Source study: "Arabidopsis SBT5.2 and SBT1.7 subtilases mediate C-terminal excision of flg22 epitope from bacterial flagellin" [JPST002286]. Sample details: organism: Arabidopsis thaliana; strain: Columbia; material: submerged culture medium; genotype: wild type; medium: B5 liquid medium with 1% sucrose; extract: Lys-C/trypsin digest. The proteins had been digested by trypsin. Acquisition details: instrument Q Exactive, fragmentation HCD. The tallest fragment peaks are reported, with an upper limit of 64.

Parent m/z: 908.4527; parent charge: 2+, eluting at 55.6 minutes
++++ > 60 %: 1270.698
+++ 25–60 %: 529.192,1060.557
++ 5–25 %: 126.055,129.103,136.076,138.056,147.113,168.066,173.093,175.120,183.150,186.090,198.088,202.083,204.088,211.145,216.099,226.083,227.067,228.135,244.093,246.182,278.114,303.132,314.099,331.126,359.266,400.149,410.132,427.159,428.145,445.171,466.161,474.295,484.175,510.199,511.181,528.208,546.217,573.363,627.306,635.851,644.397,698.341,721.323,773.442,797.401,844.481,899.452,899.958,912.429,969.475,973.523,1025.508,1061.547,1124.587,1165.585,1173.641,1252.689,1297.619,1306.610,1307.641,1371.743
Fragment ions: 1270.698: y12, 529.192: b5-NH3, 1060.557: y10, 474.295: y4, 244.093: b2, 844.481: y8, 644.397: y6, 427.159: b4-H2O, 973.523: y9, 216.099: a2, 147.113: y1, 528.208: b5-H2O, 899.958: parent-H2O++ isotope, 202.083: SN internal, 246.182: y2, 226.083: b2-H2O, 1371.743: y13, 428.145: b4-NH3, 183.150: PL-CO internal, 773.442: y7, 635.851: y12++, 129.103: y1-H2O, 899.452: parent-H2O++, 227.067: b2-NH3, 303.132: a3, 1173.641: y11, 211.145: PL internal, 627.306: PLSEAE internal, 331.126: b3, 546.217: b5, 359.266: y3, 445.171: b4, 573.363: y5, 314.099: b3-NH3, 1252.689: y12-H2O
Candidates, best first: {"QDSNTPLSEAEAVDLVK": "99%"}
Calculated monoisotopic mass: 1814.8898 Da; Precursor error: +0.6 ppm; Matched intensity: 62%; Bonds covered: 15 of 16